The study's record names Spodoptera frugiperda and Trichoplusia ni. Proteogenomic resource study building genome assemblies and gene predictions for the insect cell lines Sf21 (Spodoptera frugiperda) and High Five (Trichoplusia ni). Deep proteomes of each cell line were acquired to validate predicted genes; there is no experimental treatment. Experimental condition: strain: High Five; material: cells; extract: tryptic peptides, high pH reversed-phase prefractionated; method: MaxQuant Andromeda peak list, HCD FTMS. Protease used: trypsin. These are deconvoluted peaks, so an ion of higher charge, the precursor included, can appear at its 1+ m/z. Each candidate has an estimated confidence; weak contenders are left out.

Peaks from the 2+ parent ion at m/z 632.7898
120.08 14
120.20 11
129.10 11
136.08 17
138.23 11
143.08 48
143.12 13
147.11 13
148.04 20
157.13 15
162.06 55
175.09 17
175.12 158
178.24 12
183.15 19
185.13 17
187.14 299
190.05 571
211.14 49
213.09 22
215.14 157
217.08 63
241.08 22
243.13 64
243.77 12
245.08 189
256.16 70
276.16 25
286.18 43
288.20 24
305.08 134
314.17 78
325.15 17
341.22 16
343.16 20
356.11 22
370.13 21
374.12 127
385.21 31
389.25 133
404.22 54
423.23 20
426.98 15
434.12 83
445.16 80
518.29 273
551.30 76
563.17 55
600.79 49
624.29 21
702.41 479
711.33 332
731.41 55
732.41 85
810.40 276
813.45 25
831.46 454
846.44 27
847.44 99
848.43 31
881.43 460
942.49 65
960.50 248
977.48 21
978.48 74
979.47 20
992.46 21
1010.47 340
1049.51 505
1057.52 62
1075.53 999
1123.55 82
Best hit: [Acetyl]-M[Oxidation]DEEAIETIR 99%
Mods: acetylation on the N-terminus and oxidation on M1; Formula: C51H85N13O22S; Precursor mass error: -0.2 ppm; Cleavages seen: 8 of 9; Protein's organism: Trichoplusia ni; Precursor neutral mass: 1263.565 Da
Peak assignments: 157.13 (int(AI-CO)), 162.06 (a1), 175.12 (y1), 185.13 (int(AI)), 187.14 (int(TI-CO)), 190.05 (b1), 215.14 (int(TI)), 217.08 (int(DE-CO)), 241.08 (b2-CH4SO), 243.13 (int(IE)), 245.08 (int(DE)), 288.20 (y2), 305.08 (b2), 314.17 (int(EAI)), 356.11 (int(DEE-H2O)), 370.13 (b3-CH4SO), 374.12 (int(DEE)), 389.25 (y3), 434.12 (b3), 445.16 (int(DEEA)), 518.29 (y4), 563.17 (b4), 600.79 (prec-CH4SO²⁺), 702.41 (y6), 813.45 (y7-H2O), 831.46 (y7), 942.49 (y8-H2O), 960.50 (y8), 1057.52 (y9-H2O), 1075.53 (y9)